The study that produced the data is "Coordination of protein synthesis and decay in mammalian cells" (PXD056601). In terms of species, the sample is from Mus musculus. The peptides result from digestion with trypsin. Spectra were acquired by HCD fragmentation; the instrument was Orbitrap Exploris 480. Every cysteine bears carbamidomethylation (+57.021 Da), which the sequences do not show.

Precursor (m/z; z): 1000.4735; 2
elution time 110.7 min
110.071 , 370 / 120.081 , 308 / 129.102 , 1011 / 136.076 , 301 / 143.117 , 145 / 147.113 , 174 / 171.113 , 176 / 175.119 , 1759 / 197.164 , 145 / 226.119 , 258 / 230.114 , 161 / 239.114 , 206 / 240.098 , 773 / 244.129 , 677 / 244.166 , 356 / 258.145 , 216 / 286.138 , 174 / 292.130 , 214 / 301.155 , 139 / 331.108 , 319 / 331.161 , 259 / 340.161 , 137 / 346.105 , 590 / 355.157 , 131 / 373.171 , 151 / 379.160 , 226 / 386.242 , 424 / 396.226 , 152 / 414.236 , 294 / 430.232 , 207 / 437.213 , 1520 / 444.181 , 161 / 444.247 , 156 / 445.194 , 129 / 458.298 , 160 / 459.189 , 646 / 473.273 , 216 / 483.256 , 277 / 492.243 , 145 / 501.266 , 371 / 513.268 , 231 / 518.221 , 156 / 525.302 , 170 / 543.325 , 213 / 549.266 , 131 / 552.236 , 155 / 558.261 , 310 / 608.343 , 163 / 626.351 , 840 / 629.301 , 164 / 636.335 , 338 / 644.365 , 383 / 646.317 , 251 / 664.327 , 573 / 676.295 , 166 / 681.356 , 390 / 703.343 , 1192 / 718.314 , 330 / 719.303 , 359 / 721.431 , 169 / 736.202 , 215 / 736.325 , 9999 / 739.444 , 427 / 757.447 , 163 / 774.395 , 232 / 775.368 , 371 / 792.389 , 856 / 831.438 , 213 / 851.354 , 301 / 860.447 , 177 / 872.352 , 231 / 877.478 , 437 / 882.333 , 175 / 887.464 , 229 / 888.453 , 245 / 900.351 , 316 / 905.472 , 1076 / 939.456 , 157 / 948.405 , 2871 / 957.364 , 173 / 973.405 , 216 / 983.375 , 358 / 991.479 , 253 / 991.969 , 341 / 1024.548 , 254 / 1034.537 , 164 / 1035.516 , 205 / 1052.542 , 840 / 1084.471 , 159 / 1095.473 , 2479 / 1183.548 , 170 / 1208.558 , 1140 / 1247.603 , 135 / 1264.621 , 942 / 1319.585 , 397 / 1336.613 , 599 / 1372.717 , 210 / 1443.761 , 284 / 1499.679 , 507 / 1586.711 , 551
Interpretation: KDGLSYQIFPDPSDFDR
Confidence: secure, 99%
Modifications: none
Elemental formula: C90H130N22O30
Mass error: +0.1 ppm
Source protein: Protein LBH (Lbh, Q9CX60)
Residues: 37-53
Protein's organism: Mus musculus
Fragment assignments:
y6	736.325
y8	948.405
y9	1095.473
y1	175.119
y3	437.213
y10	1208.558
b8	905.472
b11	1264.621
b7	792.389
b9	1052.542
b2	244.129
y11	1336.613
b6	664.327
y13	1586.711
y12	1499.679
a8	877.478
a4	386.242
y11-NH3	1319.585
b5	501.266
b7-NH3	775.368
y6-NH3	719.303
prec-NH3++	991.969
a6	636.335
y6-H2O	718.314
imm. F	120.081
imm. Y	136.076
y7	851.354
b4	414.236
b5-H2O	483.256
b2-H2O	226.119
a9	1024.548
b6-H2O	646.317
b8-NH3	888.453
b8-H2O	887.464
int SYQ	379.160
int GLS	258.145
a5	473.273
int YQ	292.130
b9-NH3	1035.516
int GL	171.113
int DGL	286.138
b9-H2O	1034.537
y4	552.236
b4-H2O	396.226
int DGLS	373.171
int LSYQ	492.243
int GL-CO	143.117
b11-NH3	1247.603